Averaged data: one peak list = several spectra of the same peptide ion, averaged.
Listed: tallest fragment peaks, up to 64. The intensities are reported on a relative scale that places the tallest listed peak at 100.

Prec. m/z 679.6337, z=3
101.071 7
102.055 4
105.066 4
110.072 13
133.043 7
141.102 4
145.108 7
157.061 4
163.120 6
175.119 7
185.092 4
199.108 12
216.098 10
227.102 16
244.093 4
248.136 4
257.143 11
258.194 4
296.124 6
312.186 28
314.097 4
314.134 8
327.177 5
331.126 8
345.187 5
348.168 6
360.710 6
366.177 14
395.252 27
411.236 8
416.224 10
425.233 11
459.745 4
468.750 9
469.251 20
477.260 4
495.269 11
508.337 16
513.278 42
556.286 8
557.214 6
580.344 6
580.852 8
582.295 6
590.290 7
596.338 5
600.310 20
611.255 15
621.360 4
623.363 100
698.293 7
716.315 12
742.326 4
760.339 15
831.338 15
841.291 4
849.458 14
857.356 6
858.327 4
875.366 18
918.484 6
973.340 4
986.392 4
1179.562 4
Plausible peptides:
- (+144.10)-IHIDPESQDC(+57.02)SPATS(+79.97)R (more likely than not, 75%)
- (+144.10)-IHIDPESQDC(+57.02)SPAT(+79.97)SR (less likely, 25%)
Source protein: PDZ and LIM domain protein 4 (Pdlim4, P70271); Protein positions: 101-116; Taxon: Mus musculus
Fragment matches for the leading candidate: 175.119: y1; 611.255: y5; 698.293: y6; 858.327: y7; 973.340: y8; 258.194: b1; 395.252: b2; 508.337: b3; 623.363: b4; 312.186: b4^2+; 360.710: b5^2+; 849.458: b6; 425.233: b6^2+; 468.750: b7^2+; 590.290: b9^2+; 345.187: y3-H3PO4; 416.224: y4-H3PO4; 513.278: y5-H3PO4; 257.143: y5-H3PO4^2+; 600.310: y6-H3PO4; 760.339: y7-H3PO4; 841.291: y7-NH3; 875.366: y8-H3PO4; 918.484: b7-H2O; 459.745: b7-H2O^2+; 185.092: SP internal; 199.108: PE-CO internal; 216.098: SQ internal; 227.102: PE internal; 244.093: QD internal; 296.124: PES-H2O internal; 314.134: PES internal; 331.126: SQD internal; 366.177: HID internal; 557.214: PESQD internal; 101.071: imm(Q); 102.055: imm(E); 110.072: imm(H); 133.043: imm(C(cam)); 145.108: cleaved tag

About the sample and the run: The analysed material came from Mus musculus. Ions fragmented via HCD.